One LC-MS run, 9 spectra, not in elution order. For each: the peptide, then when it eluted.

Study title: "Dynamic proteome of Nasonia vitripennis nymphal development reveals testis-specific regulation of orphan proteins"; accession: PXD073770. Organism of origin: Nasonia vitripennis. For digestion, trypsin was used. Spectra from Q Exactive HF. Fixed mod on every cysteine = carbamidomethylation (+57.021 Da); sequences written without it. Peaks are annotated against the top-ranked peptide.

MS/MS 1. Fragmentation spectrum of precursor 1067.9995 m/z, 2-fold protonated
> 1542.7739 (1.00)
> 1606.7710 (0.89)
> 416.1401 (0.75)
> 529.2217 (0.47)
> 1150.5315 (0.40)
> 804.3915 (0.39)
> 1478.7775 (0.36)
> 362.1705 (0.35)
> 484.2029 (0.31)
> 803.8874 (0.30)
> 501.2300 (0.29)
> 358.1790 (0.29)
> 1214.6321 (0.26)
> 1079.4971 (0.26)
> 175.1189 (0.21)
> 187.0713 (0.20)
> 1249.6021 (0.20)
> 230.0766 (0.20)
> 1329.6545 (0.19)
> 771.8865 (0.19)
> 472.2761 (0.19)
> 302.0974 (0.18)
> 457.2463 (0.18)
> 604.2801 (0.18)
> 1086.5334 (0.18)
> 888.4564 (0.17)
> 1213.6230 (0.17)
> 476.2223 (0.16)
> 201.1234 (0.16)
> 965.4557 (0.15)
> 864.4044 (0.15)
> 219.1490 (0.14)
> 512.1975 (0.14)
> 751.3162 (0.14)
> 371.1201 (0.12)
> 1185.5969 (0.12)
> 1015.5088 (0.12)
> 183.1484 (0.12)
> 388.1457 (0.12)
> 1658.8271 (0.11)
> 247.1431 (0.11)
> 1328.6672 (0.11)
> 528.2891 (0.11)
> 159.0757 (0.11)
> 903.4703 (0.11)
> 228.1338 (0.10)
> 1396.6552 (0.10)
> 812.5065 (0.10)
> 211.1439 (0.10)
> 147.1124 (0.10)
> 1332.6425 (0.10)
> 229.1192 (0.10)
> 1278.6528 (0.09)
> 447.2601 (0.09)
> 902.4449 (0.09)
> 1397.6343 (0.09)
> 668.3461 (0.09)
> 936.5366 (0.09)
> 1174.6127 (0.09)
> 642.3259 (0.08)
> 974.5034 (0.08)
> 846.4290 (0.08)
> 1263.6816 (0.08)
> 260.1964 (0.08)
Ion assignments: 175.1189 -> y1 +R | 476.2223 -> y3 +WD | 604.2801 -> y5 +GA | 751.3162 -> y6 +M[+15.9949] | 864.4044 -> y7 +L | 965.4557 -> y8 +T | 1079.4971 -> y9 +N | 1150.5315 -> y10 +A | 1249.6021 -> y11 +V | 1396.6552 -> y12 +M[+15.9949] | 1606.7710 -> y14 +PL | 803.8874 -> y14++ | 187.0713 -> b2 +DA | 302.0974 -> b3 +D | 416.1401 -> b4 +N | 529.2217 -> b5 +I | 1086.5334 -> y10-CH4SO | 1185.5969 -> y11-CH4SO | 1332.6425 -> y12-CH4SO | 1542.7739 -> y14-CH4SO | 771.8865 -> y14-CH4SO++ | 512.1975 -> b5-NH3 | 159.0757 -> a2 | 388.1457 -> a4 | 501.2300 -> a5 | 358.1790 -> int PLM[+15.9949] | 457.2463 -> int PLM[+15.9949]V | 642.3259 -> int PLM[+15.9949]VAN | 804.3915 -> y14++ 13C
Candidate: DADNIPLM[+15.9949]VANTLM[+15.9949]GAWDR
Match confidence: near certain, 99%
Elution time: 87.2 minutes

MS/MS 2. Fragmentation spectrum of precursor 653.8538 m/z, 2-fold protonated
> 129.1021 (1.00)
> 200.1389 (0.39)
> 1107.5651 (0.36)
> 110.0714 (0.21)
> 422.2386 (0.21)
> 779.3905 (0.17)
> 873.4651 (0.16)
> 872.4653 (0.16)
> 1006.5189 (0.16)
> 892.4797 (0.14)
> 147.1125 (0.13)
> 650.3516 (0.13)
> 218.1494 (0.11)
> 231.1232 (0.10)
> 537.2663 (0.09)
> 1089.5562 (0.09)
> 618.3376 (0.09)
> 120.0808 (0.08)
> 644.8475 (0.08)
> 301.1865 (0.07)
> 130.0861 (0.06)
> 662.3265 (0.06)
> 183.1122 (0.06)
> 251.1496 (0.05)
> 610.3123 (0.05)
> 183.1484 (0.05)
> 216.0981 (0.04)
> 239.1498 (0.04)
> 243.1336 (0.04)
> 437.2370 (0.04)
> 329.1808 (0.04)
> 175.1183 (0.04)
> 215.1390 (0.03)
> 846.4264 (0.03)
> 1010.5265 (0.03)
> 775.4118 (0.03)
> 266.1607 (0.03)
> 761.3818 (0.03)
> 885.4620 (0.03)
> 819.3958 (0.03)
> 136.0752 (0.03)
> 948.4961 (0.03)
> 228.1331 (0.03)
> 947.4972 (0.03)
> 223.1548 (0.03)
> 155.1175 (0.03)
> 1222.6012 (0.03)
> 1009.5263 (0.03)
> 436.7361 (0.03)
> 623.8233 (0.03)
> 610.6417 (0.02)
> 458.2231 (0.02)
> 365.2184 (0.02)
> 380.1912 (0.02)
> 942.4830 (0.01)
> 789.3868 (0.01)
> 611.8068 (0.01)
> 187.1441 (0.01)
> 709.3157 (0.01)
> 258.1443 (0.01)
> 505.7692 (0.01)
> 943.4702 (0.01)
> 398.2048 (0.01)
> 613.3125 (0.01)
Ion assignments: 147.1125 -> y1 +K | 218.1494 -> y2 +A | 365.2184 -> y3 +F | 422.2386 -> y4 +G | 537.2663 -> y5 +D | 650.3516 -> y6 +I | 779.3905 -> y7 +E | 892.4797 -> y8 +L | 1006.5189 -> y9 +N | 1107.5651 -> y10 +T | 618.3376 -> y11++ +K | 200.1389 -> b2 +AK | 301.1865 -> b3 +T | 329.1808 -> b6++ +NLE | 885.4620 -> b8 +ID | 942.4830 -> b9 +G | 1089.5562 -> b10 +F | 129.1021 -> y1-H2O | 130.0861 -> y1-NH3 | 761.3818 -> y7-H2O | 183.1122 -> b2-NH3 | 398.2048 -> b4-NH3 | 644.8475 -> precursor-H2O++ | 215.1390 -> int LE-CO | 216.0981 -> int TN | 228.1331 -> int NL | 243.1336 -> int LE | 458.2231 -> int TNLE | 120.0808 -> imm F
Candidate: AKTNLEIDGFAK
Match confidence: near certain, 99%
Looks chimeric with: KHLEINPDHPIMENLR (3+, m/z 652.67): 175.1183 -> y1 | 266.1607 -> b2 | 662.3265 -> y5 | 775.4118 -> y6 | 872.4653 -> y7 | 947.4972 -> b8 | 1009.5263 -> y8
Elution time: 40.5 minutes

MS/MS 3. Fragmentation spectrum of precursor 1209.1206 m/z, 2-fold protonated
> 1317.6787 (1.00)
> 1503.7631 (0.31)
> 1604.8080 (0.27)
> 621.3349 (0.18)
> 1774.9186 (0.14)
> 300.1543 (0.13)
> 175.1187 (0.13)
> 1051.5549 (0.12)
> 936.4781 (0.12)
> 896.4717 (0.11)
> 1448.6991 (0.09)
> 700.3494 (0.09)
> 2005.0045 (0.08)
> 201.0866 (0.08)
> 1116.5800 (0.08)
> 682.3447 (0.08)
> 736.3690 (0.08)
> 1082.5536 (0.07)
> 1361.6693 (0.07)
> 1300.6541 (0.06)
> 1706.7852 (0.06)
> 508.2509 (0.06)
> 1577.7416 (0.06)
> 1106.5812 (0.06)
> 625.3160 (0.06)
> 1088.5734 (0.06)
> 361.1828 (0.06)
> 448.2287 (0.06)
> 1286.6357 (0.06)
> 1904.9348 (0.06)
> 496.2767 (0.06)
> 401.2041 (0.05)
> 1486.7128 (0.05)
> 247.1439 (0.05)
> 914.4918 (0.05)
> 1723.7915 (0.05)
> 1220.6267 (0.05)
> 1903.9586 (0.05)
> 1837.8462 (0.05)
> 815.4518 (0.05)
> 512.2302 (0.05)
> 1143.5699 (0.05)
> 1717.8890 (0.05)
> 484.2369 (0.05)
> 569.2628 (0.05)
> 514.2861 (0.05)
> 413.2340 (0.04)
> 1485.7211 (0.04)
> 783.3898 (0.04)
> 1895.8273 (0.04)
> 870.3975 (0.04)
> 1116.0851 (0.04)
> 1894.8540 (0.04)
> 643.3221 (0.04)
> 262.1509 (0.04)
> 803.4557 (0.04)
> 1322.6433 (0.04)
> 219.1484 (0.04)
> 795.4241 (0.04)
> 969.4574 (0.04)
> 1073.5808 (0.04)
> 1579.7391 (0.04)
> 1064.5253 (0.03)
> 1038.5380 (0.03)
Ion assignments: 175.1187 -> y1 +R | 361.1828 -> y3 +AD | 508.2509 -> y4 +F | 621.3349 -> y5 +L | 736.3690 -> y6 +D | 936.4781 -> y8 +SI | 1106.5812 -> y10 +GL | 1220.6267 -> y11 +N | 1317.6787 -> y12 +P | 1503.7631 -> y13 +W | 1604.8080 -> y14 +T | 1717.8890 -> y15 +L | 1774.9186 -> y16 +G | 1903.9586 -> y17 +E | 2005.0045 -> y18 +T | 201.0866 -> b2 +EA | 300.1543 -> b3 +V | 413.2340 -> b4 +I | 514.2861 -> b5 +T | 643.3221 -> b6 +E | 700.3494 -> b7 +G | 914.4918 -> b9 +LT | 1088.5734 -> y10-H2O | 1300.6541 -> y12-NH3 | 496.2767 -> b5-H2O | 625.3160 -> b6-H2O | 682.3447 -> b7-H2O | 795.4241 -> b8-H2O | 896.4717 -> b9-H2O | 1082.5536 -> b10-H2O | 401.2041 -> int ITEG
Candidate: EAVITEGLTWPNGLSIDLFADR
Match confidence: near certain, 99%
Elution time: 89.6 minutes

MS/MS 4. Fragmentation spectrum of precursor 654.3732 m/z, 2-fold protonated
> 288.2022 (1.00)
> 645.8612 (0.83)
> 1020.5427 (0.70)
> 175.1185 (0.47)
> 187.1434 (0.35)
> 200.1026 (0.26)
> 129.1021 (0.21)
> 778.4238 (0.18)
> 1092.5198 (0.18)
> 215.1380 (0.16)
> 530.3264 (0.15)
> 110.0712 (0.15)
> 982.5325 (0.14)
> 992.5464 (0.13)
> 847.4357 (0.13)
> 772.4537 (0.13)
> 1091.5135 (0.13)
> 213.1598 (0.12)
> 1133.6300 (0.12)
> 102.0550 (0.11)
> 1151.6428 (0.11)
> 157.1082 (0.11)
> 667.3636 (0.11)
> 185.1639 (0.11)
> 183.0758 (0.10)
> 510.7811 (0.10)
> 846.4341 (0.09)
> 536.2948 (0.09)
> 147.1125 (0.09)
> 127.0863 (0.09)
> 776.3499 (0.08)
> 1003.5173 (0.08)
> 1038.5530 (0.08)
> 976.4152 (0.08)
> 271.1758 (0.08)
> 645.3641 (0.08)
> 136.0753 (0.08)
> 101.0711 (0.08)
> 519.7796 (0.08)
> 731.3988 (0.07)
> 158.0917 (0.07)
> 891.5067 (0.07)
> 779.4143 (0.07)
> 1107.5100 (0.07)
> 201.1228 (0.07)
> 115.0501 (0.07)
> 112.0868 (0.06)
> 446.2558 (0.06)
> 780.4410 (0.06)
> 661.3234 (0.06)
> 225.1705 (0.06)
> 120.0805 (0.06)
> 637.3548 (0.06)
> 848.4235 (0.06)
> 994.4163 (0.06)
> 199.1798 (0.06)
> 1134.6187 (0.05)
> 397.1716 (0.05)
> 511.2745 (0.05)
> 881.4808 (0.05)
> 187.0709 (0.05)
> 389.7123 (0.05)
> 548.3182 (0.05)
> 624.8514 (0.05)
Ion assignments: 175.1185 -> y1 +R | 288.2022 -> y2 +L | 530.3264 -> y4 +LE | 772.4537 -> y6 +LE | 1038.5530 -> y8 +HE | 519.7796 -> y8++ | 1151.6428 -> y9 +L | 536.2948 -> b4 | 778.4238 -> b6 +LE | 389.7123 -> b6++ | 891.5067 -> b7 +L | 446.2558 -> b7++ | 1020.5427 -> b8 +E | 510.7811 -> b8++ | 1133.6300 -> b9 +L | 157.1082 -> y1-H2O | 158.0917 -> y1-NH3 | 271.1758 -> y2-NH3 | 511.2745 -> y8-NH3++ | 1134.6187 -> y9-NH3 | 1003.5173 -> b8-NH3 | 992.5464 -> a8 | 645.3641 -> precursor-H2O++ | 645.8612 -> precursor-NH3++ | 102.0550 -> imm E | 110.0712 -> imm H | 112.0868 -> imm R-NH3
Candidate: RLHELELELR
Match confidence: near certain, 99%
Elution time: 41.9 minutes

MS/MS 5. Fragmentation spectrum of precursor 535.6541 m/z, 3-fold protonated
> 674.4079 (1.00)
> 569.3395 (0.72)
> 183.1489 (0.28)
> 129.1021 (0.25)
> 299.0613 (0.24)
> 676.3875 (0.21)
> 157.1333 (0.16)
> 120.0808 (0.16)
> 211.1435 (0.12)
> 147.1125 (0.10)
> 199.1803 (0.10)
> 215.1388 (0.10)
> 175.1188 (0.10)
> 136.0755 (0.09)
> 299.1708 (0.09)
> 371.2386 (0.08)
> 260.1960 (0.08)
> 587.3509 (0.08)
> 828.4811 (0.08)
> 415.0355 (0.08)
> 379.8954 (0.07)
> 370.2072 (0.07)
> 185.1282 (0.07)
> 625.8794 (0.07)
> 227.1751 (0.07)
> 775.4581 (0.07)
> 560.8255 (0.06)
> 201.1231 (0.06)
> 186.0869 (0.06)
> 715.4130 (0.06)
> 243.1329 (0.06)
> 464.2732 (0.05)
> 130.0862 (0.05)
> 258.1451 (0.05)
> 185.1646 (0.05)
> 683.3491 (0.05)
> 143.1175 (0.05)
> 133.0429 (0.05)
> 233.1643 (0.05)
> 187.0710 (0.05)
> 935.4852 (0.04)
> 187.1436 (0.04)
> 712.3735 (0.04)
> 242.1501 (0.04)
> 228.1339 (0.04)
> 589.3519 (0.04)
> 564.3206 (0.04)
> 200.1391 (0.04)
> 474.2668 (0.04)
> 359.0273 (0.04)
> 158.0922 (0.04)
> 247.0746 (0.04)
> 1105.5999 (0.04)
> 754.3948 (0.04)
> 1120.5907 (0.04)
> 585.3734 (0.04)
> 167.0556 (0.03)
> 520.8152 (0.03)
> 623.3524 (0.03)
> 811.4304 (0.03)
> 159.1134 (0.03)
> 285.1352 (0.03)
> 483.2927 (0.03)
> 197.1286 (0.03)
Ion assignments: 175.1188 -> y1 +R | 585.3734 -> y5 | 371.2386 -> y6++ +R | 464.2732 -> y8++ +AD | 520.8152 -> y9++ +L | 569.3395 -> y10++ +P | 625.8794 -> y11++ +L | 674.4079 -> y12++ +P | 258.1451 -> b3 +SGI | 158.0922 -> y1-NH3 | 560.8255 -> y10-NH3++
Candidate: SGIPLPLADRPIISR
Match confidence: near certain, 99%
Elution time: 66.2 minutes

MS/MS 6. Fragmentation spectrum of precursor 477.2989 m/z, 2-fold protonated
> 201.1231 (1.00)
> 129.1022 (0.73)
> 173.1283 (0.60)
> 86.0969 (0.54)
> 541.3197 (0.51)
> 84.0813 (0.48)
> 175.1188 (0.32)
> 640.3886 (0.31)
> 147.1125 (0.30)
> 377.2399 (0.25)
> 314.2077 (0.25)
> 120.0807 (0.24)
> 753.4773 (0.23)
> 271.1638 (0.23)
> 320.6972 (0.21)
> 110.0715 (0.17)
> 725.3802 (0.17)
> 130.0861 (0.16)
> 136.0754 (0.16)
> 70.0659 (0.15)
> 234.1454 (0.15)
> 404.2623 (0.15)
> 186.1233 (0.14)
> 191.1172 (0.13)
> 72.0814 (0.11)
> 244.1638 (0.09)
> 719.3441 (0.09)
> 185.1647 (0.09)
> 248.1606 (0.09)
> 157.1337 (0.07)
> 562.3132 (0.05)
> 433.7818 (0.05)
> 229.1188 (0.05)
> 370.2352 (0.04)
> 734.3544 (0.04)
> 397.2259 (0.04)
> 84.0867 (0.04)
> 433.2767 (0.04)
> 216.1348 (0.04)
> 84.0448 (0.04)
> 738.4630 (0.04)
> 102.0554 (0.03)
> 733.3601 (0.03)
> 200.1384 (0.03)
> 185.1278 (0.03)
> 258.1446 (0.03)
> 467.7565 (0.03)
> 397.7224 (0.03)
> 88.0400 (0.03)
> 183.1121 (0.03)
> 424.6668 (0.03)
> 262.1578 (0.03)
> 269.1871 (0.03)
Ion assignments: 175.1188 -> y1 +R | 404.2623 -> y3 +TK | 541.3197 -> y4 +H | 271.1638 -> y4++ | 640.3886 -> y5 +V | 320.6972 -> y5++ | 753.4773 -> y6 +L | 377.2399 -> y6++ | 433.7818 -> y7++ +L | 201.1231 -> b2 +SL | 314.2077 -> b3 +L | 262.1578 -> y4-H2O++ | 183.1121 -> b2-H2O | 173.1283 -> a2 | 72.0814 -> imm V | 84.0813 -> imm K-NH3 | 86.0969 -> imm L/I | 110.0715 -> imm H
Candidate: SLLVHTKR
Match confidence: near certain, 99%
Elution time: 13.9 minutes

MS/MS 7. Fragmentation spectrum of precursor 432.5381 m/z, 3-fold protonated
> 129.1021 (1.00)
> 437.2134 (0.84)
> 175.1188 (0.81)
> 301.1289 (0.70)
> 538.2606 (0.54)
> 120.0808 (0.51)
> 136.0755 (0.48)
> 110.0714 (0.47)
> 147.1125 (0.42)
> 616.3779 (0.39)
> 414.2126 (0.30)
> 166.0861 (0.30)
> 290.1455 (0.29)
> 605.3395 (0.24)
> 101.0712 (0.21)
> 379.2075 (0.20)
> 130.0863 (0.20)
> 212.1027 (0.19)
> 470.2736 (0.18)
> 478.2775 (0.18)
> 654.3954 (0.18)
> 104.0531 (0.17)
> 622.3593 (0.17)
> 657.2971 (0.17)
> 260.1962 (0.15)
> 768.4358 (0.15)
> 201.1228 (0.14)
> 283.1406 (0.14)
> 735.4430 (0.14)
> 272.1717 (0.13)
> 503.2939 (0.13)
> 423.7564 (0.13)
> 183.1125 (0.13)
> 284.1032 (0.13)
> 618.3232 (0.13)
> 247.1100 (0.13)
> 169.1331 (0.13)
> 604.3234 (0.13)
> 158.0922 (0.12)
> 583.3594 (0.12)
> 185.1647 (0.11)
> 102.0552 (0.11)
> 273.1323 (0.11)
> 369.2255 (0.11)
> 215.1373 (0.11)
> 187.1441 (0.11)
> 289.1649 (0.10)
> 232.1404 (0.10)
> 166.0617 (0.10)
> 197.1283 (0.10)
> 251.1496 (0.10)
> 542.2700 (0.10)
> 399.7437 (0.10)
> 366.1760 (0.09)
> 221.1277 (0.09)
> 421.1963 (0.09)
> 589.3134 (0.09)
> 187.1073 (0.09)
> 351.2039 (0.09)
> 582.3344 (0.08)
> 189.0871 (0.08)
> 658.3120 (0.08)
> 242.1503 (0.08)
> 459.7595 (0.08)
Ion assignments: 175.1188 -> y1 +R | 290.1455 -> y2 +D | 437.2134 -> y3 +F | 538.2606 -> y4 +T | 301.1289 -> b2 +YH | 414.2126 -> b3 +I | 542.2700 -> b4 +Q | 657.2971 -> b5 +D | 158.0922 -> y1-NH3 | 421.1963 -> b7-H2O++ | 273.1323 -> a2 | 242.1503 -> int IQ | 251.1496 -> int HI | 379.2075 -> int HIQ | 101.0712 -> imm Q | 110.0714 -> imm H | 120.0808 -> imm F | 136.0755 -> imm Y
Candidate: YHIQDTTFDR
Match confidence: near certain, 99%
Elution time: 34.0 minutes

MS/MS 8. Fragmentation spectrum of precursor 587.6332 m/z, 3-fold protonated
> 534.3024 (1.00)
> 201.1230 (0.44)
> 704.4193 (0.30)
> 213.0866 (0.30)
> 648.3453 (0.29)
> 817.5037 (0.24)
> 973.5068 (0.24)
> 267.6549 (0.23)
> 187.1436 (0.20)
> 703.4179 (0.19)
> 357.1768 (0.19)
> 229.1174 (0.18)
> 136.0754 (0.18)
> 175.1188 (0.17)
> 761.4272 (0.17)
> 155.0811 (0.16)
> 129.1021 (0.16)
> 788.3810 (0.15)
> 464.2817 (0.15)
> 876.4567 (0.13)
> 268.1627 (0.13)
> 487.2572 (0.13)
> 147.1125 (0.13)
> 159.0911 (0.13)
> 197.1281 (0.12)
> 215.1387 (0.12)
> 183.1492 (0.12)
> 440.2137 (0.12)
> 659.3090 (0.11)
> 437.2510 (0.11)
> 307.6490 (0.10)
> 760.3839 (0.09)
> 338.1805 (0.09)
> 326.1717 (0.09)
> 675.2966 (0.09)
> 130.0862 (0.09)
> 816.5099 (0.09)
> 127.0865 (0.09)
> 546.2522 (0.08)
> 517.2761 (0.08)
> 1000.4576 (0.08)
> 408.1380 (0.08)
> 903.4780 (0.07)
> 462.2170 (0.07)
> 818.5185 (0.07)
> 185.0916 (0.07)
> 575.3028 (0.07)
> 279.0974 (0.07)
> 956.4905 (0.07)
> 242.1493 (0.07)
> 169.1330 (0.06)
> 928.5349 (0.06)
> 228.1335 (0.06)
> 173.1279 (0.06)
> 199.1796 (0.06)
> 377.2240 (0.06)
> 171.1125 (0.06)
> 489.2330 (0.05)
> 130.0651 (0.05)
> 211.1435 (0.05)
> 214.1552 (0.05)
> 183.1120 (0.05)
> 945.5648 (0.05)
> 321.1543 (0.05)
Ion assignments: 175.1188 -> y1 +R | 338.1805 -> y2 +Y | 437.2510 -> y3 +V | 534.3024 -> y4 +P | 267.6549 -> y4++ | 648.3453 -> y5 +N | 761.4272 -> y6 +L | 876.4567 -> y7 +D | 973.5068 -> y8 +P | 487.2572 -> y8++ | 155.0811 -> b2 +GP | 268.1627 -> b3 +I | 546.2522 -> b5 +YD | 675.2966 -> b6 +E | 788.3810 -> b7 +I | 1000.4576 -> b9 +PD | 321.1543 -> y2-NH3 | 517.2761 -> y4-NH3 | 127.0865 -> a2 | 760.3839 -> a7 | 169.1330 -> int PV-CO | 183.1492 -> int PI-CO | 185.0916 -> int PD-CO | 197.1281 -> int PV | 201.1230 -> int DL-CO | 211.1435 -> int PI | 213.0866 -> int PD | 228.1335 -> int LN | 229.1174 -> int DL | 279.0974 -> int YD | 326.1717 -> int IPD | 408.1380 -> int YDE | 440.2137 -> int PDLN | 489.2330 -> int PIYD | 136.0754 -> imm Y
Candidate: GPIYDEIPDLNPVYR
Match confidence: near certain, 99%
Elution time: 80.2 minutes

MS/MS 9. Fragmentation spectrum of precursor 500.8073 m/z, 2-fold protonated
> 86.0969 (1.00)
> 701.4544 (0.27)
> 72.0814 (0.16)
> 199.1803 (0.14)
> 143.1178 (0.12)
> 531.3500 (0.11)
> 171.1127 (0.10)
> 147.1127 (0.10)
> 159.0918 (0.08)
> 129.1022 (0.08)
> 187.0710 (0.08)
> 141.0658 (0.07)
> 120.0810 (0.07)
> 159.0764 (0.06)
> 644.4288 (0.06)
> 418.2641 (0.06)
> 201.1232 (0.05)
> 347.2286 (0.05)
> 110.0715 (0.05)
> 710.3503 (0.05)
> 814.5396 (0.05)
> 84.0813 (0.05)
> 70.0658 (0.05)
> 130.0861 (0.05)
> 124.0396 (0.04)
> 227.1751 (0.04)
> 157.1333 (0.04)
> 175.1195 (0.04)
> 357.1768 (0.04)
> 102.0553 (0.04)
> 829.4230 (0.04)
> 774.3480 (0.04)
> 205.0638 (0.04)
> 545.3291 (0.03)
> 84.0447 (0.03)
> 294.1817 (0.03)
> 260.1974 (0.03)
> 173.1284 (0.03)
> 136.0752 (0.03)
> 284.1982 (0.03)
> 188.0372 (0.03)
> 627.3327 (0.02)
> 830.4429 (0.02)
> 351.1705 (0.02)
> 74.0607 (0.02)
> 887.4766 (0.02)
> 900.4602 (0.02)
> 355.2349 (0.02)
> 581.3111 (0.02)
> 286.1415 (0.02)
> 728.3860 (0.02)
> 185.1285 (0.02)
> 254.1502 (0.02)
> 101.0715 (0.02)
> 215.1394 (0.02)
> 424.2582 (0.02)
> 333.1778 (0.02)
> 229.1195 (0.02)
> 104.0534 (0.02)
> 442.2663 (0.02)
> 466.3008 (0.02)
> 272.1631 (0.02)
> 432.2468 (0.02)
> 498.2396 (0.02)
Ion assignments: 147.1127 -> y1 +K | 260.1974 -> y2 +I | 347.2286 -> y3 +S | 418.2641 -> y4 +A | 531.3500 -> y5 +L | 644.4288 -> y6 +I | 701.4544 -> y7 +G | 814.5396 -> y8 +I | 187.0710 -> b2 +AD | 357.1768 -> b4 +IG | 129.1022 -> y1-H2O | 130.0861 -> y1-NH3 | 159.0764 -> a2 | 272.1631 -> a3 | 143.1178 -> int IG-CO | 157.1333 -> int LA-CO | 171.1127 -> int IG | 173.1284 -> int SI-CO | 185.1285 -> int LA | 199.1803 -> int IL-CO | 201.1232 -> int SI | 227.1751 -> int IL | 229.1195 -> int DI | 284.1982 -> int IGI | 286.1415 -> int DIG | 355.2349 -> int GILA | 84.0813 -> imm K-NH3 | 86.0969 -> imm L/I
Candidate: ADIGILASIK
Match confidence: near certain, 99%
Elution time: 68.5 minutes